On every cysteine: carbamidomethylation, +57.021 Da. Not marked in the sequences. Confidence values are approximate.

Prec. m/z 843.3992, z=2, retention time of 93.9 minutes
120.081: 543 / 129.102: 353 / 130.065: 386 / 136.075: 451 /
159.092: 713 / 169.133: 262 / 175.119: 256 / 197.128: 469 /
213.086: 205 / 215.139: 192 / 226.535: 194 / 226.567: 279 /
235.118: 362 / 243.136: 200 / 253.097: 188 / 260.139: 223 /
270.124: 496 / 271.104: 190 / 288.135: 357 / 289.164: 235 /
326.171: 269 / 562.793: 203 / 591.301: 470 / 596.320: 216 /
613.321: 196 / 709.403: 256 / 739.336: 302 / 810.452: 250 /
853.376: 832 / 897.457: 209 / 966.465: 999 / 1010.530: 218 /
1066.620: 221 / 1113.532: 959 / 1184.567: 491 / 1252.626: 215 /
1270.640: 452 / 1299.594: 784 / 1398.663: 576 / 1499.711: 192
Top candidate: WTVDAFLNSSFEGGR, near certain, 99%
Molecular formula: C76H108N20O24
Calculated monoisotopic mass: 1684.7845 Da
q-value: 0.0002
Protein match: Ribose 5-phosphate isomerase B (Ferpe_0994, H9UC60)
Position in protein: 118-132
Precursor neutral mass: 1684.784 Da
Residues whose order the peaks leave open: S9-E12
Peak annotations: 966.465 = y9+, 1113.532 = y10+, 853.376 = y8+, 1299.594 = y12+, 159.092 = immonium W, 1398.663 = y13+, 120.081 = immonium F, 270.124 = b2-H2O+, 1184.567 = y11+, 288.135 = b2+, 739.336 = y7+, 175.119 = y1+, 289.164 = y3+, 260.139 = a2+, 1499.711 = y14+

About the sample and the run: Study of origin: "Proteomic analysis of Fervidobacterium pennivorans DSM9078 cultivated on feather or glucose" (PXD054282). Taxon: Fervidobacterium pennivorans DSM 9078. Recorded for this sample: strain: DSM 9078; genome: CP003260. Enzyme: trypsin. Run on Orbitrap Exploris 480.